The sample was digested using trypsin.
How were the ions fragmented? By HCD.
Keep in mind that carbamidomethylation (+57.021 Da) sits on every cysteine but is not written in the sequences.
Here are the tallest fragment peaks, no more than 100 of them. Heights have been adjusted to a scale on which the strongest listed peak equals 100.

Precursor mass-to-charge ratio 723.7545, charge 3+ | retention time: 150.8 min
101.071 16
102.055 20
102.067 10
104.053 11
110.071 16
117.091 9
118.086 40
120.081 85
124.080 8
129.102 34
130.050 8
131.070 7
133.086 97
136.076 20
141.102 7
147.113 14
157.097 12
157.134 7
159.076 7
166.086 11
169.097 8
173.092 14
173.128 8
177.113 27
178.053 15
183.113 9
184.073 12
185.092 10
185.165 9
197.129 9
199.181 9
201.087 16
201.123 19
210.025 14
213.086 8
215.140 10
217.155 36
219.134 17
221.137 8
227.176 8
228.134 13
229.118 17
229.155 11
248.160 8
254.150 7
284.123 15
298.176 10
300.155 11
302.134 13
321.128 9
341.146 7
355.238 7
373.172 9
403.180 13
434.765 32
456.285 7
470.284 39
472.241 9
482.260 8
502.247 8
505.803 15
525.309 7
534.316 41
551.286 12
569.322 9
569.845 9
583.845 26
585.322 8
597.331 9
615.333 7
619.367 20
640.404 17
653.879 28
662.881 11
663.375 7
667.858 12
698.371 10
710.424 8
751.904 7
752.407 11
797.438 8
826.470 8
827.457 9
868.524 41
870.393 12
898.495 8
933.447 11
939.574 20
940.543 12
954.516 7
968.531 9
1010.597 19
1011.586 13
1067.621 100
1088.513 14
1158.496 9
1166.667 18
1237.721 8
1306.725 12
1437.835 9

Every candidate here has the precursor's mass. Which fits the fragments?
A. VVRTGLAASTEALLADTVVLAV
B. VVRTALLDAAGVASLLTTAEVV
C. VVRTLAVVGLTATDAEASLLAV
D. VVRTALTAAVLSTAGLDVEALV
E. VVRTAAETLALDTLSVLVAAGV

Answer: B

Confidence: very strong
Fragment annotation: b11+ = 1067.62, b8+ = 868.52, b11++ = 534.32, y1+ = 118.09, b9++ = 470.28, y2+ = 217.16, b8++ = 434.77, b14-H2O++ = 653.88, b12++ = 583.85, b13++ = 619.37, E immonium = 102.06, b9+ = 939.57, b10+ = 1010.60, b12+ = 1166.67, b6+ = 640.40, int TAE-H2O = 284.12, b10++ = 505.80, int TAE = 302.13, int TTAE = 403.18, int AGV = 228.13, b14-H2O+ = 1306.73, b14++ = 662.88, int LDA = 300.16, b20-NH3++ = 968.53, b15+ = 1437.84, b13+ = 1237.72, b15-H2O++ = 710.42, b3+ = 355.24, b4+ = 456.29, b11-H2O++ = 525.31